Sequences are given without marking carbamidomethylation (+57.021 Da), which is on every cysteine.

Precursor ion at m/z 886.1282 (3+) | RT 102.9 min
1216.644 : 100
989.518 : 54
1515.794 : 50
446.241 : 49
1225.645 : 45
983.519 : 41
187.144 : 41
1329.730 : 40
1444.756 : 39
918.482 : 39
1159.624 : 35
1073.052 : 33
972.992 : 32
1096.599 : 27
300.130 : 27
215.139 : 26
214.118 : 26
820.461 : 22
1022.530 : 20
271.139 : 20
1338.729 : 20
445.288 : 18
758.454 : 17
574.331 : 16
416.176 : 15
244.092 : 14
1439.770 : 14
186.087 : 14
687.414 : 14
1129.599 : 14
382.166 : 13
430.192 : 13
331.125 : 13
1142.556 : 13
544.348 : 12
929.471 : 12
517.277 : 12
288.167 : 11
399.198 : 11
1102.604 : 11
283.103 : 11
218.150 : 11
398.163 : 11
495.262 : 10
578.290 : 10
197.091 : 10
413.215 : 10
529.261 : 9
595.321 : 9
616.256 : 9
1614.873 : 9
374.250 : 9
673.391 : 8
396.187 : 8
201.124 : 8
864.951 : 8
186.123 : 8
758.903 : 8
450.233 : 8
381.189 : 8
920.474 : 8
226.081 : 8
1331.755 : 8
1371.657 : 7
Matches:
1) VNGQLTVSENVADLGGLACALEAAKR, 0.99
Mass error: -0.8 ppm; Cleavages seen: 22 of 25; Residues the ladder does not order: V1-N2, A24-R26
Assigned peaks: 186.087 -> int(GQ), 186.123 -> a2, 187.144 -> int(LT-28), 197.091 -> b2-17, 201.124 -> int(TV), 214.118 -> b2, 215.139 -> int(LT), 226.081 -> int(EN-18), 244.092 -> int(EN), 271.139 -> b3, 300.130 -> int(NGQ), 331.125 -> int(SEN), 374.250 -> y3, 381.189 -> b4-18, 399.198 -> b4, 413.215 -> int(NGQL), 430.192 -> int(VSEN), 445.288 -> y4, 495.262 -> y9^2+, 574.331 -> y5, 595.321 -> b6-18, 687.414 -> y6, 758.454 -> y7, 864.951 -> y17^2+, 918.482 -> y8, 920.474 -> y18-18^2+, 929.471 -> y18^2+, 972.992 -> y19^2+, 989.518 -> y9, 1022.530 -> y20^2+, 1073.052 -> y21^2+, 1102.604 -> y10, 1129.599 -> y22^2+, 1159.624 -> y11, 1216.644 -> y12, 1329.730 -> y13, 1444.756 -> y14, 1515.794 -> y15, 1614.873 -> y16

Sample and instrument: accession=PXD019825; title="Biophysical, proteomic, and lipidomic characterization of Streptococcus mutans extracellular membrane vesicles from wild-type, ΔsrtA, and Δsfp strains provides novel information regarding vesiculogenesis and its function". Sample from Streptococcus mutans serotype C. Conditions of this sample: material: cytoplasmic membrane; medium: Terleckyj defined medium; genotype: wild type. Digestion was done with trypsin. Recorded on Q Exactive HF.